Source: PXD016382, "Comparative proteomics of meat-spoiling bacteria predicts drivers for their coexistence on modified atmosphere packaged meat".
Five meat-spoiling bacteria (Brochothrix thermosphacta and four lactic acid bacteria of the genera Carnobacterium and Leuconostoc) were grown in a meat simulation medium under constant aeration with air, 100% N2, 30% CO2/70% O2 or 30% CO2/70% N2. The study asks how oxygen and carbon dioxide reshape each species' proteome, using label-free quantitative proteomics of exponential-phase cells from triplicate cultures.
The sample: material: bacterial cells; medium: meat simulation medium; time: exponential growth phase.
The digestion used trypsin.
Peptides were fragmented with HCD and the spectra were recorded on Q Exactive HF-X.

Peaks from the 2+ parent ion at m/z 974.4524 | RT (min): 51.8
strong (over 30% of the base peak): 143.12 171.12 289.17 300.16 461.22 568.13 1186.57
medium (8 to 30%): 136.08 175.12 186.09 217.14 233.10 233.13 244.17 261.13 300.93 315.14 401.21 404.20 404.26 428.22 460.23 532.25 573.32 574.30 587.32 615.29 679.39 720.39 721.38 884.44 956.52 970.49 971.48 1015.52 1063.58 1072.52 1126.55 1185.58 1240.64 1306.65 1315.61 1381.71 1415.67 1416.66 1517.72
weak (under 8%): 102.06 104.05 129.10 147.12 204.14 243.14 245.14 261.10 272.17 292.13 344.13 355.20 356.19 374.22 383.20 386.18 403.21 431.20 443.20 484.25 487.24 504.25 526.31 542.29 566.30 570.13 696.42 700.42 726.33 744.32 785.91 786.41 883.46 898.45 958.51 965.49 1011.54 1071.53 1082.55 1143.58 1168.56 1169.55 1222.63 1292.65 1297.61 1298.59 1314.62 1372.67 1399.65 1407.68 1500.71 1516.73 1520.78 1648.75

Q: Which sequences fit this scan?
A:
1) GLEMTTEDTSYFLGNNR (prob. 99%)

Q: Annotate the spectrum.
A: 175.12 = y1+ | 289.17 = y2+ | 403.21 = y3+ | 460.23 = y4+ | 573.32 = y5+ | 720.39 = y6+ | 883.46 = y7+ | 970.49 = y8+ | 1071.53 = y9+ | 1186.57 = y10+ | 1315.61 = y11+ | 1416.66 = y12+ | 1517.72 = y13+ | 1648.75 = y14+ | 171.12 = b2+ | 300.16 = b3+ | 431.20 = b4+ | 532.25 = b5+ | 386.18 = y3-NH3+ | 1168.56 = y10-H2O+ | 1169.55 = y10-NH3+ | 1297.61 = y11-H2O+ | 1298.59 = y11-NH3+ | 1399.65 = y12-NH3+ | 615.29 = b6-H2O+ | 143.12 = a2+ | 272.17 = a3+ | 504.25 = a5+ | 102.06 = immonium E | 104.05 = immonium M | 136.08 = immonium Y

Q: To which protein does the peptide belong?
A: Probable cadmium-transporting ATPase (BTBSAS_70079, A0A2X0R0X2, Brochothrix thermosphacta), residues 466 to 482.

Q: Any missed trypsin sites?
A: No site was missed.